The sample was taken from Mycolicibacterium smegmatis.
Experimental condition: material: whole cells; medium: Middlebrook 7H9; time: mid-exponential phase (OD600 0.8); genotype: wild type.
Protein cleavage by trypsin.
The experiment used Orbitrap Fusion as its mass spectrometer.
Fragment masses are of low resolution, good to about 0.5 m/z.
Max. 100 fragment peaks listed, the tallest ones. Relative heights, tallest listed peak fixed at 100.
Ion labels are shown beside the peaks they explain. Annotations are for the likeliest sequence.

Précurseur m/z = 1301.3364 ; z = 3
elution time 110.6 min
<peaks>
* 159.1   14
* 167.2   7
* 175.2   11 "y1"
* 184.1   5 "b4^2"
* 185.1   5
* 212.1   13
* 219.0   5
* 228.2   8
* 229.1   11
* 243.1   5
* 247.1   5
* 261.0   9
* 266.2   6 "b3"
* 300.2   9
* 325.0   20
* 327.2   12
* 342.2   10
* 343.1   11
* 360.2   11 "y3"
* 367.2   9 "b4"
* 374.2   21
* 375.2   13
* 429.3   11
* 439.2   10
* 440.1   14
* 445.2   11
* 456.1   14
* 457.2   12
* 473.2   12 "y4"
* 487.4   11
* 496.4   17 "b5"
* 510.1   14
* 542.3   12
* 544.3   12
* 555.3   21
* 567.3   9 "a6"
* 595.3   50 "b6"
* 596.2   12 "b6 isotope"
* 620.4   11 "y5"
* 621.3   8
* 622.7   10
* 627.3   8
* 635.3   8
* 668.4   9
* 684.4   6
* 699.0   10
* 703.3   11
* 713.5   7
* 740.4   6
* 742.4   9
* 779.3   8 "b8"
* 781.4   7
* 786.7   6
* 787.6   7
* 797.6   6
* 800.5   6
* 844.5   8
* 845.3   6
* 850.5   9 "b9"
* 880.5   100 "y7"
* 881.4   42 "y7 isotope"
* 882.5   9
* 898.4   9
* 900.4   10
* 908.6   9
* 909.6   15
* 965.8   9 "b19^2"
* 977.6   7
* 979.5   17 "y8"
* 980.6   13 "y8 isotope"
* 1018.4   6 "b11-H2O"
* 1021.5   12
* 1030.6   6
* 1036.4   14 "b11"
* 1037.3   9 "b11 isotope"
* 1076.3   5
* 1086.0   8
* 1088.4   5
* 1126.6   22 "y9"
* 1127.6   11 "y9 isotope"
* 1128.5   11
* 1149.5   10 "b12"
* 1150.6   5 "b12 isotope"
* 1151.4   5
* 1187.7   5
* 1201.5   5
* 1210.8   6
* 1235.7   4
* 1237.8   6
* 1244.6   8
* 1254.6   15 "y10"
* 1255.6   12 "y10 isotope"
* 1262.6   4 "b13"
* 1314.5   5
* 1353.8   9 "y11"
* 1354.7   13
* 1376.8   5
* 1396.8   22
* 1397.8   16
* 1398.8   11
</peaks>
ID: AGHTEVPSASVILDDPNLLFVNAGMVQFVPYFLGQR, confident, 99%
Modifications: none; Theoretical neutral mass: 3900.9873 Da; Species: Mycolicibacterium smegmatis; Measured neutral mass: 3900.987 Da; Residues whose order the peaks leave open: A1-H3, P7-S8, S10-V11, D14-L19, F20-M25, P30-Y31, G34-Q35